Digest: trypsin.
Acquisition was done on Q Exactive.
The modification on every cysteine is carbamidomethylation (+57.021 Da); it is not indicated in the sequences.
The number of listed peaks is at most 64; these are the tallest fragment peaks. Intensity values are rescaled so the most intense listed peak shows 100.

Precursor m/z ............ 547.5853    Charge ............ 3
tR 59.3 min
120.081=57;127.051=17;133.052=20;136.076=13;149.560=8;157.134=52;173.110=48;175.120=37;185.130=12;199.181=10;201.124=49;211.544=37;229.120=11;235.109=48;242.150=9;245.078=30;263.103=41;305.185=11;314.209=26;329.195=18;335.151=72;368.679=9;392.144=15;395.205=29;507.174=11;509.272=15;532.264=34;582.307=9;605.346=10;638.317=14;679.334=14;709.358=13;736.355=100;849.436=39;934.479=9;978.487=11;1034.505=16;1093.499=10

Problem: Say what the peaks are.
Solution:
120.081 immonium F
136.076 immonium Y
175.120 y1+
368.679 y6++
392.144 int FDE
395.205 y3+
507.174 int DFDE
532.264 y4+
679.334 y5+
736.355 y6+
849.436 y7+
978.487 y8+

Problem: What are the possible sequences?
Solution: GDLDFDEIGFHYGR (very strong, 99%)

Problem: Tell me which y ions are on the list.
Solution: y1, y3, y4, y5, y6, y7 and y8.

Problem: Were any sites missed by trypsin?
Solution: Missed cleavages: none.